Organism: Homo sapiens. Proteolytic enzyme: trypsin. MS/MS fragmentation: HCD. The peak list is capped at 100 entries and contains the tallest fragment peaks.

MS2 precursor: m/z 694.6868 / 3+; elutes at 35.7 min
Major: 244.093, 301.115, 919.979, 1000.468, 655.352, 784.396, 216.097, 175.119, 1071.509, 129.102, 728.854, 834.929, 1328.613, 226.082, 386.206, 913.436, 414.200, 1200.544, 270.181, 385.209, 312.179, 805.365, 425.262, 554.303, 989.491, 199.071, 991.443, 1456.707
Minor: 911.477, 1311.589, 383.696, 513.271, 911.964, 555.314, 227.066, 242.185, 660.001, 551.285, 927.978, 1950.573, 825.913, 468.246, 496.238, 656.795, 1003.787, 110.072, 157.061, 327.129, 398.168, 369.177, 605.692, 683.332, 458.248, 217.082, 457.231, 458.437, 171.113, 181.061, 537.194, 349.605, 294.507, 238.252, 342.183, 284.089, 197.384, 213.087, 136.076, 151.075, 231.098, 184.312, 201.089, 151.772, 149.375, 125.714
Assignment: NEGLVIKQEASEETELHR, 99%
Chemical formula: C87H144N26O33
Monoisotopic mass: 2081.0389 Da
Matched intensity: 78%
Protein match: Zinc finger protein 621 (ZNF621, Q6ZSS3)
Residues: 94-111
Observed mass: 2081.039 Da
Residues whose order the peaks leave open: N1-E2
Fragment matches:
y1 175.119
y2 312.179
y3 425.262
y4 554.303
y5 655.352
y6 784.396
y7 913.436
y8 1000.468
y9 1071.509
y10 1200.544
y11 1328.613
y12 1456.707
y12^2 728.854
y14^2 834.929
y16^2 919.979
b2 244.093
b3 301.115
b4 414.200
b5 513.271
y6-H2O^2 383.696
y11-NH3 1311.589
y16-NH3^2 911.477
b2-H2O 226.082
b2-NH3 227.066
b3-NH3 284.089
b5-NH3 496.238
a2 216.097
a4 386.206
GL internal 171.113
SE-H2O internal 199.071
EA internal 201.089
ET-H2O internal 213.087
SE internal 217.082
ET internal 231.098
IK internal 242.185
GLV internal 270.181
imm H 110.072